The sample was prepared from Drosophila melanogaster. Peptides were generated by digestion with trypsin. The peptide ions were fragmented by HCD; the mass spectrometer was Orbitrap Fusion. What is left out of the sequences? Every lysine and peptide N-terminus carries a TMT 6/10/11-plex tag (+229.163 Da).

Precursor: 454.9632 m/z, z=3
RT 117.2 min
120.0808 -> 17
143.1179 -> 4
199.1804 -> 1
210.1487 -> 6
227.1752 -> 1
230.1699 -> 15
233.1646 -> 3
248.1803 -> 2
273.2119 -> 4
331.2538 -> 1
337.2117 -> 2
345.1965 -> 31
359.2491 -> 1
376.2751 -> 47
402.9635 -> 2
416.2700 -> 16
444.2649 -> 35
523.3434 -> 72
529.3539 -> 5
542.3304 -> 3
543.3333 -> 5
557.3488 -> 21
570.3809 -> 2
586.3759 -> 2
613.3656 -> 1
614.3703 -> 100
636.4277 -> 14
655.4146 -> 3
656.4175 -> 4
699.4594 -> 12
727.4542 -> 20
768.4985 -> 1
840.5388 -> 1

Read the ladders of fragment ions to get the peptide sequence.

Converting the precursor at m/z 454.9632 (3+) to neutral mass gives 1361.868 Da.

y ions: C-terminus first, starting mass water plus a proton (19.018):
y1 376.2751: +357.2573 = K(+229.16)
y2 523.3434: +147.0683 = F
y3 636.4277: +113.0843 = L/I
What is left from the last y ion to MH+: 726.45 = residues not identified by this step

b-ion series, N-terminus onward, starting at 1.007 (a proton):
b1 345.1965: +344.1892 = D with the terminal +229.16
b2 444.2649: +99.0684 = V
b3 557.3488: +113.0839 = L/I
b4 614.3703: +57.0215 = G
b5 727.4542: +113.0839 = L/I
b6 840.5388: +113.0846 = L/I
Subtract the last b ion from the whole peptide (MH+, less water): 504.33 = possibly F + K(+229.16) (order not shown)

Sequence matched: DVIGIIFK (theoretical mass 1361.869 Da). The mass differences alone cannot distinguish L from I.

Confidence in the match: very strong
Peaks accounted for: {"120.0808": "Imm-F", "199.1804": "int(II-CO)", "227.1752": "int(II)", "230.1699": "tag ion", "345.1965": "b1+", "359.2491": "y1-NH3+", "376.2751": "y1+", "416.2700": "a2+", "444.2649": "b2+", "523.3434": "y2+", "529.3539": "a3+", "557.3488": "b3+", "586.3759": "a4+", "614.3703": "b4+", "636.4277": "y3+", "699.4594": "a5+", "727.4542": "b5+", "840.5388": "b6+"}